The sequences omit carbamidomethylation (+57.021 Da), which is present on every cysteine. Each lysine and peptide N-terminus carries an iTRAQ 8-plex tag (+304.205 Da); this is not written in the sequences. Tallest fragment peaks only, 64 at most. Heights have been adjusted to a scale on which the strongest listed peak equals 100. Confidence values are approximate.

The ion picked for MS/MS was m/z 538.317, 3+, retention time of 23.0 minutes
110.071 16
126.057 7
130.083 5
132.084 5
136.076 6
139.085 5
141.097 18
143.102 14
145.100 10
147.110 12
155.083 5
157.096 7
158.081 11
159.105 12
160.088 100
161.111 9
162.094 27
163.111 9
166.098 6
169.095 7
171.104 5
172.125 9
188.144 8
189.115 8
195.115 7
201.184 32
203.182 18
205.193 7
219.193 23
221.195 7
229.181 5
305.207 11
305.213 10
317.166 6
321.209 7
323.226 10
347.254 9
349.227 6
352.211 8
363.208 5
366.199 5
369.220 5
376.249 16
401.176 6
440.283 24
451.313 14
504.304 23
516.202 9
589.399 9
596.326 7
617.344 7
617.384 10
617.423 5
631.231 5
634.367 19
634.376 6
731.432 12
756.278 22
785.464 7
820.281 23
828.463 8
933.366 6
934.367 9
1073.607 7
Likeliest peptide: AQLPAPPPPAPPR
Est. probability: 0.90
PTMs: only the fixed ones
Share of listed intensity explained: 17%
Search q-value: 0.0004
Protein's organism: Mus musculus
Neutral mass: 1611.929 Da
Annotated peaks: 504.30 b2, 634.37 y6, 376.25 b1, 731.43 y7, 617.38 b3, 305.21 intact tag, 589.40 a3, 828.46 y8, 617.34 y6-NH3, 785.46 b5, 369.22 y3

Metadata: The specimen is from Mus musculus. Sample conditions: material: cultured fibroblast cells; time: 24 h treatment; medium: DMEM with 10% fetal bovine serum; mixed in run: normal NIH-3T3 and Ras-transformed NIH-3T3 cells treated with vehicle (DMSO), geldanamycin, PU-H71 or pochoxime A. The digest was prepared with trypsin. The spectra were recorded on TripleTOF 5600.